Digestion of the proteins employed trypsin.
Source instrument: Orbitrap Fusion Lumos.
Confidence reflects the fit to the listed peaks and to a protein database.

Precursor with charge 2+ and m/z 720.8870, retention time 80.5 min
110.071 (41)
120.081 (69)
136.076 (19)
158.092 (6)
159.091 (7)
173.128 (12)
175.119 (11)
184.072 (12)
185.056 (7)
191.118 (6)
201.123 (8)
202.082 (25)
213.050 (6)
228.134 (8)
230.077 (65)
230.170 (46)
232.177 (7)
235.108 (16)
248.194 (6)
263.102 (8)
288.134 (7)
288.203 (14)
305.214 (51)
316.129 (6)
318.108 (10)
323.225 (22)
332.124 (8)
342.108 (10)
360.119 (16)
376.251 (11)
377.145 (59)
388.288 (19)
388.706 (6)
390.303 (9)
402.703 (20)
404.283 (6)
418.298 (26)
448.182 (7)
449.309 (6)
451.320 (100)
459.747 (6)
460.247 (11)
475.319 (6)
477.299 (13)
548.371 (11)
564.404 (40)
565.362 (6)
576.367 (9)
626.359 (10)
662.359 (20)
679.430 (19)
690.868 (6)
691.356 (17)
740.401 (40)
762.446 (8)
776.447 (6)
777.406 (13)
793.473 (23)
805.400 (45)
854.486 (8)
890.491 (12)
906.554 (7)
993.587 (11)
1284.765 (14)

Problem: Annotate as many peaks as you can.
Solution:
y1 451.320
y2 564.404
y3 679.430
y4 793.473
y5 906.554
y6 993.587
b2 230.077
b3 377.145
b4 448.182
y4-17 776.447
b2-17 213.050
b3-17 360.119
a2 202.082
Imm-F 120.081
whole tag 305.214

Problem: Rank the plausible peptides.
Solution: NDFASLNDLK(+304.21)
Probability: 0.99
Alternatives: none in contention

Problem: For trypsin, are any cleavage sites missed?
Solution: It has none.

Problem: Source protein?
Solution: Epiphycan (Epyc, P70186), residues 161 to 170.